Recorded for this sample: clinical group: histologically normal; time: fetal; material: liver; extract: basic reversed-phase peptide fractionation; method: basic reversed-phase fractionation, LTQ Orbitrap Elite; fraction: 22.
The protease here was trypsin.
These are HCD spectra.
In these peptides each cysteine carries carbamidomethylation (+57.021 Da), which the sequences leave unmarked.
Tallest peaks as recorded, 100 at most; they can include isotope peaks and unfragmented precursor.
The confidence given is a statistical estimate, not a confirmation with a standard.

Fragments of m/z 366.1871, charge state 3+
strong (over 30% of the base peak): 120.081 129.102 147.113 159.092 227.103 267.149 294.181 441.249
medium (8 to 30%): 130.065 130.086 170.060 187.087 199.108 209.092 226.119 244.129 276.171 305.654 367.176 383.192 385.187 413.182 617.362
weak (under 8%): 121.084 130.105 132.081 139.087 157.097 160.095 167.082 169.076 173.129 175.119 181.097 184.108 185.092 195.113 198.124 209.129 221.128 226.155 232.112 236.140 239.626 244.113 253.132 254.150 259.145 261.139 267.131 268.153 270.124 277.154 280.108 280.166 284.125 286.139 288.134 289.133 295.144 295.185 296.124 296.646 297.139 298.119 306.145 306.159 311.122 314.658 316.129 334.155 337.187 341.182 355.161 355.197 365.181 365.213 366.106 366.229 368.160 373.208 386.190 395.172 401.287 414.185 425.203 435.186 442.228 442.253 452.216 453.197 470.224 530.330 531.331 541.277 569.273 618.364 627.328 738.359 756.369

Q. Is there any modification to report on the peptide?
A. Yes. On the peptide: deamidation on N1.

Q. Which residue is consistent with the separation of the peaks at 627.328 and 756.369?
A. Gap: 129.041 | Match: glutamate (E) | Residue mass: 129.043

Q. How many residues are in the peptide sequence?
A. Residues: 8.

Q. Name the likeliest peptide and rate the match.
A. N[+0.9840]KPEWFFK (99%)

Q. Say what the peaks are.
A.
* 159.092 = Imm-W
* 129.102 = y1-18
* 120.081 = Imm-F
* 294.181 = y2
* 147.113 = y1
* 441.249 = y3
* 267.149 = internal FF-28
* 227.103 = b2-17
* 130.086 = y1-17
* 226.119 = b2-18
* 244.129 = b2
* 413.182 = internal PEW
* 276.171 = y2-18
* 305.654 = y4-17^2+
* 470.224 = b4
* 453.197 = b4-17
* 306.159 = internal WF-28
* 395.172 = internal PEW-18
* 627.328 = y4
* 295.144 = internal FF
* 442.253 = y3 isotope
* 295.185 = y2 isotope
* 334.155 = internal WF
* 226.155 = internal KP
* 160.095 = Imm-W isotope
* 121.084 = Imm-F isotope
* 298.119 = internal EW-18
* 221.128 = y3^2+
* 452.216 = b4-18
* 130.105 = y1-18 isotope
* 268.153 = internal FF-28 isotope
* 277.154 = y2-17
* 337.187 = internal KPE-18
* 541.277 = internal KPEW
* 316.129 = internal EW
* 355.197 = internal KPE
* 738.359 = y5-18
* 442.228 = a4
* 414.185 = internal PEW isotope
* 756.369 = y5
* 288.134 = internal EW-28
* 341.182 = b3

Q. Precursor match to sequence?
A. We calculate m/z 366.1869, so the error is +0.5 ppm.

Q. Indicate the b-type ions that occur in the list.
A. b2, b3 and b4.

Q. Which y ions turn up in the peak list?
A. y1, y2, y3, y4 and y5.

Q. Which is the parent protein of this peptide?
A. Glutathione S-transferase omega-1 (GSTO1, P78417), residues 58 to 65.